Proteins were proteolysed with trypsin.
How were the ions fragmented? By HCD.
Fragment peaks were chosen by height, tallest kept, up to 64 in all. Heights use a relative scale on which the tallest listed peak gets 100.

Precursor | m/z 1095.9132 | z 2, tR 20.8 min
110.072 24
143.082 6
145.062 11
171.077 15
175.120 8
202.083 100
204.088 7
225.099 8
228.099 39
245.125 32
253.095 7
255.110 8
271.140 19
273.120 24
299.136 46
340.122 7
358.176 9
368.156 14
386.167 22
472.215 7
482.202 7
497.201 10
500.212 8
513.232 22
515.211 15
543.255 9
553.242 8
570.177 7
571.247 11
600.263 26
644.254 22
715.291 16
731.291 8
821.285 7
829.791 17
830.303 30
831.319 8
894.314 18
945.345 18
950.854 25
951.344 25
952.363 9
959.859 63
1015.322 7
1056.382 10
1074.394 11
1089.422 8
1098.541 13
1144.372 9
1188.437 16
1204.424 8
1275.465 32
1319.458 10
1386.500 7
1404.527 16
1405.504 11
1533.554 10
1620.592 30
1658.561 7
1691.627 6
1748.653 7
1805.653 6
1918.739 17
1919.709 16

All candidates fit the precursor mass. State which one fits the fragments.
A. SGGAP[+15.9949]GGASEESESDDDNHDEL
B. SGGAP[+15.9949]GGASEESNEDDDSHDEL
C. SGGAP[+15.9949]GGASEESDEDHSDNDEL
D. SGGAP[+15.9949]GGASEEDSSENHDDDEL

The answer is B. Matched b and y ions by option: 17 for A, 21 for B, 16 for C and 15 for D.

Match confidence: 0.90
Fragment assignments:
- 202.083: b3
- 959.859: y18^2+
- 299.136: GGAP[+15.9949] internal
- 228.099: P[+15.9949]GG internal
- 1275.465: y11
- 245.125: a4
- 1620.592: y14
- 600.263: y5
- 950.854: y18-H2O^2+
- 951.344: y18-NH3^2+
- 110.072: imm(H)
- 273.120: b4
- 513.232: y4
- 386.167: b5
- 945.345: y8
- 1918.739: y18
- 715.291: y6
- 1188.437: y10
- 1404.527: y12
- 515.211: P[+15.9949]GGASE internal
- 171.077: P[+15.9949]G internal
- 368.156: b5-H2O
- 1074.394: y9
- 145.062: b2
- 571.247: b8
- 1056.382: y9-H2O
- 1533.554: y13
- 358.176: a5
- 543.255: a8
- 500.212: b7
- 553.242: b8-H2O
- 255.110: b4-H2O
- 225.099: SH internal
- 472.215: a7
- 1386.500: y12-H2O
- 1748.653: y16
- 253.095: HD internal
- 482.202: b7-H2O
- 1805.653: y17
- 143.082: P[+15.9949]G-CO internal
- 1691.627: y15